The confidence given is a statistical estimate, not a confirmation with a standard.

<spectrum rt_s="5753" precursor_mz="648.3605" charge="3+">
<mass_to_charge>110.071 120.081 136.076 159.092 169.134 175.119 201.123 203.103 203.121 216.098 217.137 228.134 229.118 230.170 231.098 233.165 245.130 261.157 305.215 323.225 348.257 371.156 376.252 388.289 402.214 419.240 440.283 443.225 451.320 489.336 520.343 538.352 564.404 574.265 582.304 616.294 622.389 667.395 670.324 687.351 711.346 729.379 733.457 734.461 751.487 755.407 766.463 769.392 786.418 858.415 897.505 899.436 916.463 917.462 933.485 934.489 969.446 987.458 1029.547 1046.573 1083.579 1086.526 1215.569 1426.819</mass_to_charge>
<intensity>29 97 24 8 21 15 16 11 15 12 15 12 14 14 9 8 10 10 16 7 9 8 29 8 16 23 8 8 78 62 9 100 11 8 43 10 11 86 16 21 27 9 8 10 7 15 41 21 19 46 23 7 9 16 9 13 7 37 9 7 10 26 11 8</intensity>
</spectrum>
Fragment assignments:
451.320  y1
538.352  y2
667.395  y3
766.463  y4
897.505  y5
245.130  b2
574.265  b5
687.351  b6
786.418  b7
933.485  b8
1046.573  b9
520.343  y2-18
670.324  b6-17
769.392  b7-17
916.463  b8-17
1029.547  b9-17
217.137  a2
201.123  internal-VE-28
216.098  internal-NT
228.134  internal-NL
229.118  internal-VE
443.225  internal-NTNL
120.081  F immonium
305.215  whole tag
Plausible peptides: {"LMNTNLVFIMVESK[TMTpro]": "99%"}
Modified residues: a TMTpro tag on K14
Formula: C81[13C]7H148N18[15N]2O24S2
Monoisotopic mass: 1942.0592 Da
Bond coverage: 10 of 13
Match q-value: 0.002
Protein's organism: Rattus norvegicus

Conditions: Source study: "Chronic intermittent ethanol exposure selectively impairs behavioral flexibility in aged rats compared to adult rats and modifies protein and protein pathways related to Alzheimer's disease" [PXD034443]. The specimen is from Rattus norvegicus. The sample: material: hippocampus; time: young adult (8 weeks old at start); tmt mix: ethanol gavage and water gavage rats; fraction: 13. Proteins were subjected to digestion with trypsin. The mass spectrometer was Q Exactive HF.